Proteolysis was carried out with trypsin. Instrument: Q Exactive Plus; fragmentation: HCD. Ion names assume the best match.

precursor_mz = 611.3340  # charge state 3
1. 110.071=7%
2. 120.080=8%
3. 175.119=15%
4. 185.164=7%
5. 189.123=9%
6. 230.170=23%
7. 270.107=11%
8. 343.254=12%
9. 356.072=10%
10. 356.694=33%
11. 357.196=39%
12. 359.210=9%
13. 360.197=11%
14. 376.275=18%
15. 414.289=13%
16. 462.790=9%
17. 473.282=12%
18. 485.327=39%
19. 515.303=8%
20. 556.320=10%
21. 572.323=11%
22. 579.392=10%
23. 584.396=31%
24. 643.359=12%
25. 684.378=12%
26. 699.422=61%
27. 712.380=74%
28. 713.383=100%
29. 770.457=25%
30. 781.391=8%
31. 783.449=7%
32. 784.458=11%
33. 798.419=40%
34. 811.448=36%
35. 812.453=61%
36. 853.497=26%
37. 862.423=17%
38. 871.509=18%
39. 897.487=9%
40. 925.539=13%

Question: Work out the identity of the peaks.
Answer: 175.119 y1+, 360.197 y3+, 473.282 y4+, 862.423 y7+, 343.254 b1+, 414.289 b2+, 485.327 b3+, 584.396 b4+, 699.422 b5+, 770.457 b6+, 871.509 b7+, 556.320 y5-CH4SO+, 684.378 y6-CH4SO+, 798.419 y7-CH4SO+, 897.487 y8-CH4SO+, 853.497 b7-H2O+, 230.170 cleaved tag

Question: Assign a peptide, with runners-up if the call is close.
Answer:
  (+229.16)-LAAVDATVNQM(+15.99)LANR	99%

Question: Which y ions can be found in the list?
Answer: y1, y3, y4 and y7.

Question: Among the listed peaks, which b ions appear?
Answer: b1, b2, b3, b4, b5, b6 and b7.

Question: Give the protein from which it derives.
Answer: Protein disulfide-isomerase A6 (PDIA6, A0A8V0XGH4), residues 223 to 237; the same sequence is also encoded elsewhere (other genes: 1).